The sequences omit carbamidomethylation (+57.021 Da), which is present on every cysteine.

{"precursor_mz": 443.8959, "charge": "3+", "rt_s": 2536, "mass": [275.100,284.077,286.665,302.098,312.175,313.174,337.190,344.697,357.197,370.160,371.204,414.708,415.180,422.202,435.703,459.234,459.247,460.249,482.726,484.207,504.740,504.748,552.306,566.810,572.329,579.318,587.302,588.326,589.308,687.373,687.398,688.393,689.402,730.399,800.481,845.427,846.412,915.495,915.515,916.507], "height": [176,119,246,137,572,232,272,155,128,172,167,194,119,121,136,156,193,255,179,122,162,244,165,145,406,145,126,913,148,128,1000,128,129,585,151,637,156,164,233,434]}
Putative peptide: GDEIDLVYLHR, 0.99
Elemental formula: C59H92N16O19; Theoretical neutral mass: 1328.6725 Da; Precursor mass error: -5.0 ppm; Bond coverage: 7 of 10; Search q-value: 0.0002; From protein: Peptidase S8/S53 domain-containing protein (NEF87_001474, A0ABY6HNV3); Order taken from the database: G1-D2, Y8-L9, H10-R11
Annotated peaks: 687.40 [y5], 588.33 [y4], 312.18 [y2], 915.50 [y7], 800.48 [y6], 579.32 [y9 2+], 302.10 [b3], 415.18 [b4]

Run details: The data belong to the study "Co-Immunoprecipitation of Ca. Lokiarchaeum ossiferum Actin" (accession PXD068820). Derived from Candidatus Lokiarchaeum ossiferum. The sample: material: formaldehyde-crosslinked cell lysate; treatment: IgG beads (control); extract: immunoprecipitation, on-bead digest. Digestion: trypsin. Instrument | timsTOF HT.